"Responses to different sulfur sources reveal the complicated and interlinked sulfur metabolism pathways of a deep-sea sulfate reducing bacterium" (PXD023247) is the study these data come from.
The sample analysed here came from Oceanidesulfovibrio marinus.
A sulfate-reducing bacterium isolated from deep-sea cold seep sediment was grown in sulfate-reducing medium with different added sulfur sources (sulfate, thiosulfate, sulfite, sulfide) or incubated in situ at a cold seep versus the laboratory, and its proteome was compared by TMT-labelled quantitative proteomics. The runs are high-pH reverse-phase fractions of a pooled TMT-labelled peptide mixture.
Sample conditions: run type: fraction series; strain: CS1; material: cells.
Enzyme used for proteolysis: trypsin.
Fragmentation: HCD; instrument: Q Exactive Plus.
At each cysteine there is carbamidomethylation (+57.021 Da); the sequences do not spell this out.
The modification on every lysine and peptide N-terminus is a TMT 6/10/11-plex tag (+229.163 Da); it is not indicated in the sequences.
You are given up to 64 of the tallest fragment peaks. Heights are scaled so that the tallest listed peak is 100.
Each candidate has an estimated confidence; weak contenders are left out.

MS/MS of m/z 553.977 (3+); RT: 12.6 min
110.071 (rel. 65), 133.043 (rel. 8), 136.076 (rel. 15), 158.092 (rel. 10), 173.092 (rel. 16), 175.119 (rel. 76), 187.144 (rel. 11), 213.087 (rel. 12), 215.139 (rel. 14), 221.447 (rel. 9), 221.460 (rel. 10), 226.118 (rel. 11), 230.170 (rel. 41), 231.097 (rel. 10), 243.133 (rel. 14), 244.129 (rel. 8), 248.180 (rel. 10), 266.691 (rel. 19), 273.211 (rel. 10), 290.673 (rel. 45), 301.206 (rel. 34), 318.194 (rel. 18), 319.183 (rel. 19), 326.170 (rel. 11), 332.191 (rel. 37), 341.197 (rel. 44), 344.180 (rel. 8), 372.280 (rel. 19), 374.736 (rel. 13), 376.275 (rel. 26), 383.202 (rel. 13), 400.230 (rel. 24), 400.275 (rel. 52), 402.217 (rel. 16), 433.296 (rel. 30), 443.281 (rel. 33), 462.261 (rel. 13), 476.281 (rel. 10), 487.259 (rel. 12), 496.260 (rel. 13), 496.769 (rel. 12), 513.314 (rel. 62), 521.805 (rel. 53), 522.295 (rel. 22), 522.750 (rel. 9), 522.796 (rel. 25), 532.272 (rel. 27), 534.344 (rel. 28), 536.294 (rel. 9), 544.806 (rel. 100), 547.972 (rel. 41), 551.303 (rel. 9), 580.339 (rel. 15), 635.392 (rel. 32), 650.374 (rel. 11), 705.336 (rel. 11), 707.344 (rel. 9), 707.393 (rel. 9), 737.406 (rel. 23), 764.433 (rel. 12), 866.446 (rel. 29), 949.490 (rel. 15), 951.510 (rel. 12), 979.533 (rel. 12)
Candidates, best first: {"AAAHTLESHPQIR": "99%"}
Modifications: only the fixed ones
Molecular formula: C69[13C]4H119N22[15N]O21
Calculated monoisotopic mass: 1658.9055 Da
Intensity explained: 47%
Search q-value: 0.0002
Protein's organism: Oceanidesulfovibrio marinus
Order taken from the database: P10-I12
Peaks accounted for:
110.071: imm(H)
158.092: y1-NH3
175.119: y1
187.144: TL-CO internal
215.139: TL internal
226.118: PQ internal
230.170: tag ion
243.133: LE internal
273.211: a1
290.673: b4 2+
301.206: b1
326.170: TLE-H2O internal
332.191: b5-H2O 2+
341.197: b5 2+
344.180: TLE internal
443.281: b3
462.261: b7 2+
496.769: b8-H2O 2+
513.314: y4
547.972: precursor-H2O 3+
580.339: b4
650.374: y5
737.406: y6
866.446: y7
979.533: y8